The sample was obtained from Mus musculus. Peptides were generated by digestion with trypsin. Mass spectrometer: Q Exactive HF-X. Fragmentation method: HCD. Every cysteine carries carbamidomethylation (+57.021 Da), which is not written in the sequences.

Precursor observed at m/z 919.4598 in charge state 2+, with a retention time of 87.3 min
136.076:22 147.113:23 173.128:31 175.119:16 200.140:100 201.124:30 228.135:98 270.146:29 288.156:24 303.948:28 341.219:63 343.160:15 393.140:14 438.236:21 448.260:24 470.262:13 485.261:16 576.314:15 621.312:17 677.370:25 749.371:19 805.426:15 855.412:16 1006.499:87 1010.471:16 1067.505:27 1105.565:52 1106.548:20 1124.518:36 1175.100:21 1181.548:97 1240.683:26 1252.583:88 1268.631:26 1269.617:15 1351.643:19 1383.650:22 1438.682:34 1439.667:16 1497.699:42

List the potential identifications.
{"NLINDYVSNQTQGMIK": "99%"}

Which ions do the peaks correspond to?
136.08 is imm. Y, 147.11 is y1, 200.14 is a2, 228.14 is b2, 341.22 is b3, 343.16 is IND internal, 393.14 is NDY internal, 438.24 is b4-NH3, 448.26 is y4, 576.31 is y5, 677.37 is y6, 805.43 is y7, 1006.50 is y9, 1105.57 is y10, 1268.63 is y11, 1383.65 is y12, 1497.70 is y13

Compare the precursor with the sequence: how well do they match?
Theoretical m/z = 919.4593, thus error = +0.6 ppm.

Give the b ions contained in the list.
b2 and b3.

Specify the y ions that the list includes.
y1, y4, y5, y6, y7, y9, y10, y11, y12 and y13.